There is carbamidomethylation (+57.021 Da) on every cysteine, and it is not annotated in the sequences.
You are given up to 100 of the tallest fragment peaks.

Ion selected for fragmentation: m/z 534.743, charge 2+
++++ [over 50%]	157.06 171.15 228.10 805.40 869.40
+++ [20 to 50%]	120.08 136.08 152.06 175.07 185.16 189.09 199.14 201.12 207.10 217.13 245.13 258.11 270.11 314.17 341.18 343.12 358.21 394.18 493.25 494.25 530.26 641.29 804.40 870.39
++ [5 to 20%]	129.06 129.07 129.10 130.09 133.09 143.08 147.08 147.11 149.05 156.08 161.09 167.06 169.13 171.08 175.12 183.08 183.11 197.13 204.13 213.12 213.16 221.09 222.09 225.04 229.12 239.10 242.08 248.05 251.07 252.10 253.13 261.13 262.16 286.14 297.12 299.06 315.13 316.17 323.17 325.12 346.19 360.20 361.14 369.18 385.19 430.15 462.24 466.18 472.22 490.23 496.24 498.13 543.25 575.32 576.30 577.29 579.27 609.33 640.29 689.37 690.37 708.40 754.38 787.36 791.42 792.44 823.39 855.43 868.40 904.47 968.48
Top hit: SSAPFLGDSTS - very high, 99%
Formula: C45H69N11O19
Protein match: DNA, SC023 (AO090023000525, Q2UHA2)
Peptide ends: one end was not made by the enzyme
Fragment matches: 120.08 [immonium F] | 147.08 [a2] | 157.06 [b2-H2O] | 175.07 [b2] | 189.09 [y2-H2O] | 207.10 [y2] | 228.10 [b3-H2O] | 462.24 [a5] | 466.18 [y5] | 472.22 [b5-H2O] | 490.23 [b5] | 579.27 [y6] | 823.39 [y8]

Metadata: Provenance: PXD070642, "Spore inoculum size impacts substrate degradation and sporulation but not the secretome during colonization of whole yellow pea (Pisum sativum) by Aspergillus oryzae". Organisms in this study: Lathyrus oleraceus and Aspergillus oryzae RIB40. Experimental condition: material: aqueous extract of colonized pea; time: 7 days; medium: whole yellow pea (solid-state fermentation). Proteolysis was carried out with trypsin. What were the spectra measured on? Orbitrap Exploris 480.